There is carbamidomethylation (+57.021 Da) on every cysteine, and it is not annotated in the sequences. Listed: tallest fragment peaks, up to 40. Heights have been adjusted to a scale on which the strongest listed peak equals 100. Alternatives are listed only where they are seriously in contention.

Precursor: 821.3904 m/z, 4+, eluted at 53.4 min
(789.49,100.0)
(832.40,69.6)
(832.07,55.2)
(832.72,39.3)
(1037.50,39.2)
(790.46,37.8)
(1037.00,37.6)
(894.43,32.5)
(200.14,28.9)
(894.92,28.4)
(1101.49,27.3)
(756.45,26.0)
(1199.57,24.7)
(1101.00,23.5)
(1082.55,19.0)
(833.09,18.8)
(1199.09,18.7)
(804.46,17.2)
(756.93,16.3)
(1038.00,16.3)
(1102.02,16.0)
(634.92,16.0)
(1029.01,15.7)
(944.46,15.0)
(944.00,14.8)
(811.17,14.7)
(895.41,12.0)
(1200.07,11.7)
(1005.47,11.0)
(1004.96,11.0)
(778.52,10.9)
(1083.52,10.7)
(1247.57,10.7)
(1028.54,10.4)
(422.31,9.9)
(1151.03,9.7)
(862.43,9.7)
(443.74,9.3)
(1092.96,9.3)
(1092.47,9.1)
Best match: (+43.01)-RPQYSNPPVQGEVM(+15.99)EGADNQGAGEQGRPVR - 30%
What each peak is:
(789.49,100.0) [b6]
(832.40,69.6) [y24^3+]
(832.07,55.2) [none]
(832.72,39.3) [none]
(1037.50,39.2) [none]
(790.46,37.8) [b6 isotope]
(1037.00,37.6) [y20^2+]
(894.43,32.5) [y17^2+]
(200.14,28.9) [b1]
(894.92,28.4) [none]
(1101.49,27.3) [y21^2+]
(756.45,26.0) [y15^2+]
(1199.57,24.7) [none]
(1101.00,23.5) [none]
(1082.55,19.0) [b9]
(833.09,18.8) [none]
(1199.09,18.7) [y23^2+]
(804.46,17.2) [none]
(756.93,16.3) [none]
(1038.00,16.3) [none]
(1102.02,16.0) [none]
(634.92,16.0) [none]
(1029.01,15.7) [none]
(944.46,15.0) [none]
(944.00,14.8) [y18^2+]
(811.17,14.7) [none]
(895.41,12.0) [none]
(1200.07,11.7) [none]
(1005.47,11.0) [none]
(1004.96,11.0) [none]
(778.52,10.9) [none]
(1083.52,10.7) [b9 isotope]
(1247.57,10.7) [y24^2+]
(1028.54,10.4) [none]
(422.31,9.9) [none]
(1151.03,9.7) [y22^2+]
(862.43,9.7) [none]
(443.74,9.3) [b7^2+]
(1092.96,9.3) [none]
(1092.47,9.1) [none]

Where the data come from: Organism: Homo sapiens. Proteins were digested with trypsin. Recorded with HCD fragmentation (instrument: Orbitrap Fusion Lumos). Fragment m/z values are accurate only to about 0.5.